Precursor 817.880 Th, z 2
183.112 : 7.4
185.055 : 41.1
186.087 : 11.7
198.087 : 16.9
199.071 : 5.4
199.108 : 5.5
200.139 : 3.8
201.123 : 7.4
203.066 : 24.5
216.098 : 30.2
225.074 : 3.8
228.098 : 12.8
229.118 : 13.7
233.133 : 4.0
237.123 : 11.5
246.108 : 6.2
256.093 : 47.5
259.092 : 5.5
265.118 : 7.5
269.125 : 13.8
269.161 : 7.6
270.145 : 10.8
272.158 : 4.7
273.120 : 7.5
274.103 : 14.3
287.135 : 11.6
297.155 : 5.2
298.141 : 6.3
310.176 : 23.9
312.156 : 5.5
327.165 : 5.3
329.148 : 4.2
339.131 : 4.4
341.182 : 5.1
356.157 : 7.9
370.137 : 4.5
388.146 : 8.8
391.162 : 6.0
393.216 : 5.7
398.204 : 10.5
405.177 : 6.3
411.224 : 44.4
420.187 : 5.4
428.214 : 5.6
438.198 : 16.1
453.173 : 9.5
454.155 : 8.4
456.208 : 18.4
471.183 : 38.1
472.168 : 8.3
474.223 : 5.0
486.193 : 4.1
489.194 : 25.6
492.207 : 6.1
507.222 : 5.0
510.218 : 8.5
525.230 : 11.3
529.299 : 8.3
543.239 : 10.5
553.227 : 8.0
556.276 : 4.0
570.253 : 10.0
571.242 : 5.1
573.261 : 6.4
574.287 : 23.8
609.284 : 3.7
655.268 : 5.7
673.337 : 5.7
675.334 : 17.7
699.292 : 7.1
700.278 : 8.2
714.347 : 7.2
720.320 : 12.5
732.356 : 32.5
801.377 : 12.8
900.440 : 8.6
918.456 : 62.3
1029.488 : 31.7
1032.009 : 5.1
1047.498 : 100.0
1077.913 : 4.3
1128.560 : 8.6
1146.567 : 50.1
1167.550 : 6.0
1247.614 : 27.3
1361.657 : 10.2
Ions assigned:
310.18  y2
411.22  y3
574.29  y4
675.33  y5
732.36  y6
918.46  y8
1047.50  y9
1146.57  y10
1247.61  y11
1361.66  y12
203.07  b2
274.10  b3
388.15  b4
489.19  b5
393.22  y3-H2O
556.28  y4-H2O
714.35  y6-H2O
801.38  y7-H2O
900.44  y8-H2O
1029.49  y9-H2O
1128.56  y10-H2O
185.06  b2-H2O
256.09  b3-H2O
370.14  b4-H2O
471.18  b5-H2O
472.17  b5-NH3
570.25  b6-H2O
699.29  b7-H2O
700.28  b7-NH3
246.11  a3
183.11  internal-TV-H2O
186.09  internal-AN
198.09  internal-NT-H2O
201.12  internal-TV
216.10  internal-NT
229.12  internal-VE
237.12  internal-TY-CO
265.12  internal-TY
269.13  internal-ANT-H2O
273.12  internal-SAN
287.14  internal-ANT
Assignment: DSANTVEVSGTYTYK [0.99]
Mods: none
Elemental formula: C70H107N17O28
Theoretical neutral mass: 1633.7471 Da
Bond coverage: 11 of 14
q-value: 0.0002
Source protein: Uncharacterized protein (CT0984, Q8KDR1)
Location: 126-140
Precursor neutral mass: 1633.745 Da
Order not fixed by the main ion series: D1-S2, V8-S9, Y14-K15

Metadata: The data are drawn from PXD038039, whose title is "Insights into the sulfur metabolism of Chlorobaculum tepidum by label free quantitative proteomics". The sample was sourced from Chlorobaculum tepidum TLS. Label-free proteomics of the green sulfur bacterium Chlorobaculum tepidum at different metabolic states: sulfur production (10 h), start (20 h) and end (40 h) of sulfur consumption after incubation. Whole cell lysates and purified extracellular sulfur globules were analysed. Protease for the digest: trypsin. Fragmentation used: HCD.